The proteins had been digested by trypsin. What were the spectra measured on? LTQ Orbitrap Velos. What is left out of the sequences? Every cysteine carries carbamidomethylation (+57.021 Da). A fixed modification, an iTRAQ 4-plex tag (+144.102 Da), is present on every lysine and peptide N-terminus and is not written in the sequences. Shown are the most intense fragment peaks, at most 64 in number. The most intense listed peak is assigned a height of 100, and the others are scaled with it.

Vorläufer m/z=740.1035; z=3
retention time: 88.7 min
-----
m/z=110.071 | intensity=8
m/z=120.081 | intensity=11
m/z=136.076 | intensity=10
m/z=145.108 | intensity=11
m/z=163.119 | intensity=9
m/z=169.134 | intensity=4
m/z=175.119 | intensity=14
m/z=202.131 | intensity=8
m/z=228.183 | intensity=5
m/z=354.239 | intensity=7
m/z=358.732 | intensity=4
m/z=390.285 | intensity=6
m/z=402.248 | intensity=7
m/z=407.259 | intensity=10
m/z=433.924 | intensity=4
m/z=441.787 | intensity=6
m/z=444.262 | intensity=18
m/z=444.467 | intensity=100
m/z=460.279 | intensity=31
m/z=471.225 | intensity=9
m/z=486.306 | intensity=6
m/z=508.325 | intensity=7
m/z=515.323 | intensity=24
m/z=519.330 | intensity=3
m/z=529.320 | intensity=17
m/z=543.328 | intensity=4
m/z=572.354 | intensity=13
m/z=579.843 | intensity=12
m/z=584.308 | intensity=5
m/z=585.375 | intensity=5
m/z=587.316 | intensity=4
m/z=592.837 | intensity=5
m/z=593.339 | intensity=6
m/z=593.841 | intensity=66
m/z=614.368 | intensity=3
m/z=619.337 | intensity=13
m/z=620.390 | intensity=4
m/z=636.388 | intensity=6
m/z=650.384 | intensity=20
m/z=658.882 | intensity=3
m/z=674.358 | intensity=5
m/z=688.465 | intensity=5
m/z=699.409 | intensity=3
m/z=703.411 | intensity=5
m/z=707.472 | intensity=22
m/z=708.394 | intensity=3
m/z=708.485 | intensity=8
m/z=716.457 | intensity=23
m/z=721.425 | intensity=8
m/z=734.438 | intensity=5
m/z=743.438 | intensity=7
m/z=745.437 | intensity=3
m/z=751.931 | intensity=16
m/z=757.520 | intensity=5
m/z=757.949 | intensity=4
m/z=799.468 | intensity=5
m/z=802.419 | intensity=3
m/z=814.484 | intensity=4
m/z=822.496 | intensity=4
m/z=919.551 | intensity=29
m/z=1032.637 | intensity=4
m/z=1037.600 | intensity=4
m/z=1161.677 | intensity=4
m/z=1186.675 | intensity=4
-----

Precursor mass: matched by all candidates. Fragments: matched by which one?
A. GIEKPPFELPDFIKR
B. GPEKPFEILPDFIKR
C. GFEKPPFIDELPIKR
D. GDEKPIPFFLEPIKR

A, which is GIEKPPFELPDFIKR. The b and y ions that match come to 19 for A, 11 for B, 2 for C and 2 for D.

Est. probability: 99%
Fragment matches: {"y1": 175.119, "y4": 707.472, "y4 2+": 354.239, "y5": 822.496, "y6": 919.551, "y6 2+": 460.279, "y7": 1032.637, "y8": 1161.677, "y10 2+": 703.411, "y11 2+": 751.931, "b1": 202.131, "b3": 444.262, "b4": 716.457, "b4 2+": 358.732, "b5 2+": 407.259, "b7 2+": 529.320, "b8": 1186.675, "b8 2+": 593.841, "b9 2+": 650.384, "a4": 688.465, "internal EK": 402.248, "internal PPFE": 471.225, "internal PPFEL": 584.308, "internal PDFIK": 745.437, "immonium F": 120.081}